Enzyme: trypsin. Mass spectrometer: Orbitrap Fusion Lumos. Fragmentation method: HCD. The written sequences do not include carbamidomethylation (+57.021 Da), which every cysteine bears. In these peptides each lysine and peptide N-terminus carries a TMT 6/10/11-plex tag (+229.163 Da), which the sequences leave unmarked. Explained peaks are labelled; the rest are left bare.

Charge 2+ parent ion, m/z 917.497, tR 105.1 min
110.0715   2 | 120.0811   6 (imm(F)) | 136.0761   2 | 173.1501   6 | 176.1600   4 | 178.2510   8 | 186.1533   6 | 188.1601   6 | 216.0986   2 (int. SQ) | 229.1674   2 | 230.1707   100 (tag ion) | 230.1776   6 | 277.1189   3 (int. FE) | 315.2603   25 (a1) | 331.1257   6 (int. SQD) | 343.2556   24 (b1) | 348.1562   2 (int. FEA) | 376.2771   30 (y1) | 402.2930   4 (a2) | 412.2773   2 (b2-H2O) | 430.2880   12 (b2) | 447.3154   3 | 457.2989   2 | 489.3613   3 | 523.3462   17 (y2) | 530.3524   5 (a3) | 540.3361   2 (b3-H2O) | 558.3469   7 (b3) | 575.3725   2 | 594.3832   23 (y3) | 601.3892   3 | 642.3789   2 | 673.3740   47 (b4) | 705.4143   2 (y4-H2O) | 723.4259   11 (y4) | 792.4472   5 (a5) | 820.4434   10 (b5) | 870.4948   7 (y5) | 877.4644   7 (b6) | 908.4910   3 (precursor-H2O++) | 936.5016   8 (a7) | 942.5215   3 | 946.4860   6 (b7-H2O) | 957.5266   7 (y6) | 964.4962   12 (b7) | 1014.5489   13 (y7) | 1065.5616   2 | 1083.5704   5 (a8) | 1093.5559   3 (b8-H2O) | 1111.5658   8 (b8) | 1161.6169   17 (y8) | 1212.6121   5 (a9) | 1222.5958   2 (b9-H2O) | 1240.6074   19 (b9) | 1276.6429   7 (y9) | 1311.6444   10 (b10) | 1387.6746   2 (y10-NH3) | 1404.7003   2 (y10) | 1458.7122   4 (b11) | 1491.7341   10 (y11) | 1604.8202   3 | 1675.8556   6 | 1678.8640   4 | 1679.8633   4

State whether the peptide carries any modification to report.
No modification to report.

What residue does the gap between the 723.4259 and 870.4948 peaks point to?
Observed 147.0689, residue mass 147.0684, matched to phenylalanine (F).

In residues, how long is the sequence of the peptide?
Peptide length = 12 residues.

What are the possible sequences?
ISQDFGSFEAFK
Confidence in the match: 99%

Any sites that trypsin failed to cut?
No, none.